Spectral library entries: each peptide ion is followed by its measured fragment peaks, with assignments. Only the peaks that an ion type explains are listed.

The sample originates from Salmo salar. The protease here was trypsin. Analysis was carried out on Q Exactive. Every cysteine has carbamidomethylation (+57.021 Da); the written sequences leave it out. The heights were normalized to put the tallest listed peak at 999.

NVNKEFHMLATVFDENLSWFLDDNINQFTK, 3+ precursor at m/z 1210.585
159.092(96) W immonium
186.123(517) a2+
201.124(123) int(TV)
214.118(222) b2+
243.146(82) int(NK)
248.161(217) y2+
263.100(116) int(FD)
328.160(102) b3+
359.118(182) int(DEN)
395.229(172) y3+
435.219(154) b7++
458.190(124) int(LDDN)
523.286(386) y4+
585.298(157) b5+
620.299(126) y5-NH3+
634.316(434) b11-H2O++
637.329(548) y5+
814.887(138) b14-H2O++
823.895(384) b14++
864.452(409) y7+
869.424(356) b7+
979.480(535) y8+
1000.475(376) b8+
1094.505(584) y9+
1113.542(404) b9+
1190.560(180) y10-NH3+
1207.608(698) y10+
1354.661(999) y11+
1366.686(180) b12-H2O+
1540.727(407) y12+
1627.761(638) y13+
Conf.: very high

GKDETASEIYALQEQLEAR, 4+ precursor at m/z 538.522
175.119(669) y1+
246.157(955) y2+
328.114(89) int(DET-H2O)
346.126(90) int(DET)
348.192(277) int(IYA)
375.197(565) y3+
476.248(92) int(YALQ)
485.249(83) y8-NH3++
488.282(766) y4+
598.331(85) y5-H2O+
599.320(213) y5-NH3+
602.282(253) b6+
616.339(561) y5+
727.379(212) y6-H2O+
745.386(999) y6+
818.356(471) b8+
856.424(440) y7-NH3+
873.443(532) y7+
931.434(96) b9+
986.536(392) y8+
1057.568(244) y9+
Conf.: very high

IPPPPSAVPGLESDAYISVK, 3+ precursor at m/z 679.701
155.081(702) int(PG)
183.149(241) a2+
201.124(265) int(IS)
211.144(246) b2+
243.134(134) int(LE)
246.181(155) y2+
268.165(386) int(AVP)
308.197(54) b3+
333.213(574) y3+
353.182(210) int(PPSA)
379.196(116) int(PPPS)
397.208(432) int(PGLE)
446.296(279) y4+
450.235(263) int(PPPSA)
452.250(468) int(PPSAV)
484.243(92) int(PGLES)
509.272(53) int(PSAVPG)
547.287(221) int(PPPPSA)
549.303(647) int(PPPSAV)
599.267(210) int(PGLESD)
609.360(285) y5+
632.381(159) a7+
639.832(436) y12++
660.371(536) b7+
731.444(344) a8+
759.439(999) b8+
795.422(258) y7+
865.445(142) y17++
882.453(784) y8+
913.513(416) b10+
993.490(94) y9-H2O+
1011.503(498) y9+
1026.597(116) b11+
1124.580(129) y10+
1163.604(35) y11-H2O+
1181.603(355) y11+
1278.662(274) y12+
Conf.: very high

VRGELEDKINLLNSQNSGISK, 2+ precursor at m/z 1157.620
234.144(84) y2+
404.247(153) y4+
491.281(105) y5+
605.326(138) y6+
684.362(122) b6+
716.356(106) y7-NH3+
799.393(999) b7+
820.417(134) y8+
927.489(98) b8+
934.467(149) y9+
975.996(153) b18-NH3++
1022.570(102) b9-H2O+
1076.053(115) b20-NH3++
1149.107(444) prec-NH3++
1154.601(121) b10+
1274.681(155) y12+
1380.773(258) b12+
1494.841(128) b13+
1515.847(117) y14+
Conf.: very high